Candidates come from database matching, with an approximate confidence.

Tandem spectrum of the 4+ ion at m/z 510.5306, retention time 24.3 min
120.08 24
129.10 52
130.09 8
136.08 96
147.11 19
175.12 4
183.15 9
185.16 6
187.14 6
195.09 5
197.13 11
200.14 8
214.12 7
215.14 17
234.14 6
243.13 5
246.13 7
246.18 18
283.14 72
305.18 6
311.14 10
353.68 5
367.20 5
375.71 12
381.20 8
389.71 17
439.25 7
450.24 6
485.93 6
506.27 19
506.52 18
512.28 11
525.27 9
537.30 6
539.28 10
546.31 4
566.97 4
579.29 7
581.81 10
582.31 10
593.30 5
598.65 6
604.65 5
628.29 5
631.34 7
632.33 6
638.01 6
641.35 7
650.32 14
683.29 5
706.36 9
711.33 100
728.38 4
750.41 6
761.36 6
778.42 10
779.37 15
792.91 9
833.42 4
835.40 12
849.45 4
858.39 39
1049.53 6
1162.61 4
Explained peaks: 129.10 [y1-H2O] | 130.09 [y1-NH3] | 147.11 [y1] | 246.18 [y2] | 353.68 [y6^2] | 381.20 [b7-NH3^2] | 389.71 [b7^2] | 439.25 [b8^2] | 485.93 [y13^3] | 506.27 [precursor-NH3^4] | 506.52 [precursor-NH3^4 iso1] | 512.28 [y4] | 525.27 [y9^2] | 537.30 [b10-H2O^2] | 546.31 [b10^2] | 581.81 [y10^2] | 582.31 [y10^2 iso1] | 598.65 [b16^3] | 604.65 [y16^3] | 631.34 [y11^2] | 641.35 [b6] | 706.36 [y6] | 728.38 [y13^2] | 778.42 [b7] | 792.91 [y14^2] | 835.40 [y7] | 849.45 [y15^2] | 1049.53 [y9] | 1162.61 [y10]
Call: KVNLEGHVLTIEGHHEVK [99%]
Formula: C90H147N27O27 | Intensity explained: 36% | Cleavages seen: 14 of 17 | Protein: Stress-induced protein 1 (sip-1, Q20363) | Location: 68-85 | Measured neutral mass: 2038.093 Da | Peptide ends: one end was not made by the enzyme

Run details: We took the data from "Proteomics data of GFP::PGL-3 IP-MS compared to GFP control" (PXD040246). Derived from Caenorhabditis elegans. The sample: material: embryos; treatment: heat stress (26 °C); extract: GFP-Trap immunoprecipitation. Proteolysis was carried out with trypsin. Acquired on Orbitrap Exploris 480 with HCD.